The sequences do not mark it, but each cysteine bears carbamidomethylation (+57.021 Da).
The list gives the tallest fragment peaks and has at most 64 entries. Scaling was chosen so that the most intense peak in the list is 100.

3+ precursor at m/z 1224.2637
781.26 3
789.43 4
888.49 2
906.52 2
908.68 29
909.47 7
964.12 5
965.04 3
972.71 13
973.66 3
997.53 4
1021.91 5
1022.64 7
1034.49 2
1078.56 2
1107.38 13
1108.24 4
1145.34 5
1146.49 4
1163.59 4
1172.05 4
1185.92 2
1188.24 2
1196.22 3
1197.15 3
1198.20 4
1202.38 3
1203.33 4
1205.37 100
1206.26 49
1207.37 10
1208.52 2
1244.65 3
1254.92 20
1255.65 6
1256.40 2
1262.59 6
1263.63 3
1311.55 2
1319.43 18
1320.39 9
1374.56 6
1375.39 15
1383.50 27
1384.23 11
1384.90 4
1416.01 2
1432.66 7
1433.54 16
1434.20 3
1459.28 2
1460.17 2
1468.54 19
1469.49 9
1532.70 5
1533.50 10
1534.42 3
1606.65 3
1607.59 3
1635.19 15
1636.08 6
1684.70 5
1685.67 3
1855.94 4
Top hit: E(me)CVGFEAVQEVPVGLVQPASATLYDYYNPERR, good
Elemental formula: C164H248N42O52S; Calculated monoisotopic mass: 3669.7773 Da; Intensity explained: 55%; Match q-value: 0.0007; Precursor neutral mass: 3669.769 Da; Order not shown by the fragments: E1-V3, G4-F5, P12-V13, P18-D25, Y26-R32
Peak assignments: 888.49 [b8-H2O]; 906.52 [b8]; 908.68 [y15²⁺]; 972.71 [y16²⁺]; 997.53 [y7]; 1021.91 [y17²⁺]; 1034.49 [b9]; 1078.56 [y18²⁺]; 1107.38 [y19²⁺]; 1163.59 [b10]; 1205.37 [y21²⁺]; 1244.65 [b11-H2O]; 1254.92 [y22²⁺]; 1262.59 [b11]; 1263.63 [b11 isotope]; 1319.43 [y23²⁺]; 1383.50 [y24²⁺]; 1432.66 [y25²⁺]; 1468.54 [y26²⁺]; 1532.70 [y27²⁺]; 1635.19 [y29²⁺]; 1855.94 [b17]

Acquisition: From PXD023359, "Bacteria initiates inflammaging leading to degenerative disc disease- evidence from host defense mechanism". The sample was taken from Homo sapiens. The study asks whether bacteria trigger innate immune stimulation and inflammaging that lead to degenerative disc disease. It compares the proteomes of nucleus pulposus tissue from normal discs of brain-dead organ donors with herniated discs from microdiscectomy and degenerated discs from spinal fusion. Experimental condition: clinical group: herniated disc. Peptides were produced with trypsin as the protease. Setup: LTQ Orbitrap Velos, CID. Fragment tolerance: 0.5 m/z.